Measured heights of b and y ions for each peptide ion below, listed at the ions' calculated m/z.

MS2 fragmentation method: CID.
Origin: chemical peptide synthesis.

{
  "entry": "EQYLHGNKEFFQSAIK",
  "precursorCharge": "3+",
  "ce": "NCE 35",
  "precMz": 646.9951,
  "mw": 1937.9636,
  "ions": [[258.1085, 3, "b2"], [260.1969, 3, "y2"], [347.2001, 3, "y6++"], [418.2660, 10, "y4"], [420.7343, 7, "y7++"], [421.1718, 5, "b3"], [485.2556, 3, "y8++"], [534.2559, 3, "b4"], [546.3246, 12, "y5"], [549.3031, 8, "y9++"], [550.2620, 12, "b9++"], [606.3246, 15, "y10++"], [623.7962, 5, "b10++"], [634.8353, 57, "y11++"], [671.3148, 5, "b5"], [693.3930, 33, "y6"], [697.3304, 3, "b11++"], [703.3647, 100, "y12++"], [759.9068, 28, "y13++"], [761.3597, 8, "b12++"], [804.8757, 2, "b13++"], [840.4614, 55, "y7"], [841.4385, 92, "y14++"], [842.3792, 35, "b7"], [896.9363, 5, "b15++"], [969.5040, 20, "y8"], [970.4741, 13, "b8"]]
}

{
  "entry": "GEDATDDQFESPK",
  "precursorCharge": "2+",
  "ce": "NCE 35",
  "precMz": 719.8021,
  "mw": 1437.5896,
  "ions": [[244.1656, 19, "y2"], [302.0983, 16, "b3"], [331.1976, 63, "y3"], [373.1354, 16, "b4"], [460.2402, 18, "y4"], [474.1831, 20, "b5"], [483.2142, 2, "y8++"], [533.7380, 10, "y9++"], [569.2566, 4, "y10++"], [589.2100, 15, "b6"], [607.3086, 30, "y5"], [626.7700, 33, "y11++"], [691.2913, 13, "y12++"], [704.2369, 8, "b7"], [735.3672, 16, "y6"], [832.2955, 14, "b8"], [850.3941, 42, "y7"], [965.4211, 100, "y8"], [979.3640, 14, "b9"], [1066.4688, 93, "y9"], [1108.4065, 65, "b10"], [1137.5059, 21, "y10"], [1195.4386, 37, "b11"], [1252.5328, 16, "y11"], [1292.4913, 2, "b12"]]
}

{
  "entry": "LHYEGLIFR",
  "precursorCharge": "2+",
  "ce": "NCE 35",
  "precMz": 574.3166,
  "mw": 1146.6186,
  "ions": [[251.1503, 37, "b2"], [322.1874, 3, "y2"], [414.2136, 14, "b3"], [435.2714, 4, "y3"], [517.7745, 50, "y8++"], [543.2562, 5, "b4"], [548.3555, 2, "y4"], [605.3770, 13, "y5"], [713.3617, 4, "b6"], [734.4196, 23, "y6"], [826.4457, 3, "b7"], [897.4828, 100, "y7"], [973.5142, 2, "b8"]]
}

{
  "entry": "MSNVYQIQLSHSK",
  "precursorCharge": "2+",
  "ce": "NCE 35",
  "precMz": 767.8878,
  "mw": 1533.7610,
  "ions": [[234.1448, 3, "y2"], [333.1227, 10, "b3"], [371.2037, 8, "y3"], [432.1911, 15, "b4"], [458.2358, 23, "y4"], [552.2958, 5, "y9++"], [571.3198, 21, "y5"], [595.2545, 11, "b5"], [601.8300, 6, "y10++"], [651.3190, 1, "b11++"], [658.8515, 25, "y11++"], [694.8350, 2, "b12++"], [699.3784, 37, "y6"], [702.3675, 17, "y12++"], [723.3130, 12, "b6"], [812.4625, 38, "y7"], [836.3971, 11, "b7"], [940.5211, 46, "y8"], [964.4557, 6, "b8"], [1077.5398, 12, "b9"], [1103.5844, 100, "y9"], [1164.5718, 6, "b10"], [1202.6528, 9, "y10"], [1301.6307, 8, "b11"], [1316.6957, 2, "y11"], [1388.6627, 4, "b12"]]
}

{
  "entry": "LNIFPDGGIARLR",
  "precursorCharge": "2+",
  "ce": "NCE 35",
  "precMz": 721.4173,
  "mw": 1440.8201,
  "ions": [[228.1343, 20, "b2"], [288.2030, 3, "y2"], [341.2183, 23, "b3"], [371.7378, 58, "y7++"], [429.2512, 1, "y8++"], [444.3041, 2, "y3"], [477.7776, 14, "y9++"], [488.2867, 14, "b4"], [515.3412, 2, "y4"], [551.3118, 10, "y10++"], [585.3395, 2, "b5"], [607.8538, 12, "y11++"], [664.8753, 7, "y12++"], [685.4468, 3, "y6"], [700.3665, 22, "b6"], [742.4683, 100, "y7"], [857.4952, 1, "y8"], [954.5479, 14, "y9"], [1101.6163, 4, "y10"], [1154.6317, 4, "b11"], [1267.7157, 8, "b12"]]
}

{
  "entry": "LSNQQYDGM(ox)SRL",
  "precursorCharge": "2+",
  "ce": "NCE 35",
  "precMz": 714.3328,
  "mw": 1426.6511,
  "ions": [[288.2030, 7, "y2"], [315.1663, 3, "b3"], [375.2350, 17, "y3"], [443.2249, 16, "b4"], [522.2704, 6, "y4"], [557.2533, 10, "y9++"], [571.2834, 25, "b5"], [579.2919, 59, "y5"], [614.2748, 58, "y10++"], [648.7855, 74, "b11++"], [657.7908, 22, "y11++"], [694.3188, 57, "y6"], [734.3468, 10, "b6"], [849.3737, 30, "b7"], [857.3822, 100, "y7"], [906.3952, 2, "b8"], [985.4407, 53, "y8"], [1053.4305, 8, "b9"], [1113.4994, 14, "y9"], [1140.4626, 2, "b10"], [1227.5422, 5, "y10"], [1314.5743, 1, "y11"]]
}

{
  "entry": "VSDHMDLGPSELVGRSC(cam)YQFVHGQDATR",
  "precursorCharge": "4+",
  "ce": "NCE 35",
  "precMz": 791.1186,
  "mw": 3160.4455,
  "ions": [[231.6190, 1, "y4++"], [276.1666, 2, "y2"], [324.1590, 1, "y6++"], [343.1341, 1, "b6++"], [344.1737, 1, "y9+++"], [347.2037, 18, "y3"], [386.8599, 2, "y10+++"], [392.6884, 28, "y7++"], [428.1869, 2, "b8++"], [439.1936, 8, "b4"], [441.2143, 2, "y11+++"], [442.2227, 7, "y8++"], [462.2307, 4, "y4"], [476.7133, 4, "b9++"], [494.5579, 6, "y12+++"], [515.7569, 7, "y9++"], [520.2293, 2, "b10++"], [523.5685, 4, "y13+++"], [560.9385, 2, "b16+++"], [570.2341, 16, "b5"], [575.6022, 4, "y14+++"], [584.7506, 7, "b11++"], [590.2892, 7, "y5"], [594.6094, 6, "y15+++"], [614.2820, 5, "b17+++"], [627.6322, 6, "y16+++"], [641.2926, 13, "b12++"], [647.3107, 59, "y6"], [661.3178, 9, "y11++"], [665.3269, 14, "y17+++"], [668.6365, 8, "b18+++"], [685.2610, 21, "b6"], [690.8268, 13, "b13++"], [708.3411, 7, "y18+++"], [711.3227, 12, "b19+++"], [719.3376, 11, "b14++"], [737.3517, 12, "y19+++"], [741.3331, 15, "y12++"], [760.3455, 16, "b20+++"], [769.7027, 67, "y20+++"], [784.3696, 45, "y7"], [797.3881, 2, "b15++"], [798.3451, 6, "b7"], [826.4045, 62, "y22+++"], [839.0546, 11, "b22+++"], [840.9041, 9, "b16++"], [855.3665, 19, "b8"], [858.0618, 12, "b23+++"], [862.8997, 6, "y14++"], [864.7468, 100, "y23+++"], [883.4380, 21, "y8"], [891.4105, 18, "y15++"], [900.7480, 8, "b24+++"], [908.4270, 79, "y24+++"], [920.9194, 14, "b17++"], [939.0903, 33, "b25+++"], [940.9446, 20, "y16++"], [952.4193, 12, "b9"], [954.1133, 19, "y25+++"], [962.7693, 11, "b26+++"], [992.4556, 5, "y26+++"], [996.4518, 12, "b27+++"], [997.4867, 13, "y17++"], [1002.4511, 24, "b18++"], [1021.4663, 19, "y27+++"], [1030.5065, 16, "y9"], [1039.4513, 8, "b10"], [1062.0079, 5, "y18++"], [1066.4805, 34, "b19++"], [1105.5240, 7, "y19++"], [1140.0146, 39, "b20++"], [1154.0504, 1, "y20++"], [1158.5651, 2, "y10"], [1168.4939, 4, "b11"], [1182.5612, 9, "y21++"], [1189.5488, 16, "b21++"], [1239.1031, 1, "y22++"], [1258.0782, 4, "b22++"], [1281.5780, 1, "b12"], [1321.6284, 2, "y11"], [1380.6464, 2, "b13"]]
}